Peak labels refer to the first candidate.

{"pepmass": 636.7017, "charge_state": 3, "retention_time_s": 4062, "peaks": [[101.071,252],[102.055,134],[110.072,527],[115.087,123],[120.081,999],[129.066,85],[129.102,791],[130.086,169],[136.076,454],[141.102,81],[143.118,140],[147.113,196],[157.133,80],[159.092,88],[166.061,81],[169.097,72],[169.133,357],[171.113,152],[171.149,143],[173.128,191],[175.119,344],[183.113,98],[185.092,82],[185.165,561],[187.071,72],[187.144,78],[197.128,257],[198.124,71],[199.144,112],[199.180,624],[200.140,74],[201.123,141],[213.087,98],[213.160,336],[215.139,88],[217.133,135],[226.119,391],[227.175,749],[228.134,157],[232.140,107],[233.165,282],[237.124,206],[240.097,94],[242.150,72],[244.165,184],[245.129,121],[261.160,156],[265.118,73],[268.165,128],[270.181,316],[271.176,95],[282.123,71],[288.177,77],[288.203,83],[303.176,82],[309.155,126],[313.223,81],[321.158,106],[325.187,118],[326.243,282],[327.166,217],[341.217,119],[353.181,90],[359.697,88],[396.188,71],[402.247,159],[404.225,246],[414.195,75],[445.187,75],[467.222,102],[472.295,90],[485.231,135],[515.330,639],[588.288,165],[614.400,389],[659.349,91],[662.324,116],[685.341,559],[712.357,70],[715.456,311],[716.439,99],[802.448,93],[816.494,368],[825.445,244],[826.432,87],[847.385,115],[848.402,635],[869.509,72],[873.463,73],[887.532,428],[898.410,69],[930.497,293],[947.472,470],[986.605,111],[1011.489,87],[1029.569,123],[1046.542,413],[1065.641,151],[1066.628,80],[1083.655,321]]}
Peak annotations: 175.12 (y1 +R), 288.20 (y2 +I), 402.25 (y3 +N), 515.33 (y4 +I), 614.40 (y5 +V), 816.49 (y7 +TT), 887.53 (y8 +A), 986.61 (y9 +V), 1083.66 (y10 +P), 213.16 (b2 +VL), 270.18 (b3 +G), 341.22 (b4 +A), 825.45 (b9), 271.18 (y2-NH3), 1065.64 (y10-H2O), 1066.63 (y10-NH3), 185.17 (a2), 313.22 (a4), 226.12 (internal-GAP), 242.15 (internal-LGA), 268.17 (internal-APV), 309.16 (internal-PQT-H2O), 327.17 (internal-PQT), 101.07 (imm(Q))
Shortlist: {"VLGAPQTSAPVATTVINIR": "confident, 99%"}
PTMs: none
Chemical formula: C84H146N24O26
Precursor error: -0.4 ppm
Matched intensity: 29%
Backbone bonds with an ion: 12 of 18

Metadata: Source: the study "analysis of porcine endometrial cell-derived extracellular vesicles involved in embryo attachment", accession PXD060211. organism=Sus scrofa domesticus. Conditions of this sample: strain: primary endometrial cells; material: extracellular vesicles from cell culture medium; medium: DMEM without fetal bovine serum. Digestion was done with trypsin. MS/MS acquired on Q Exactive.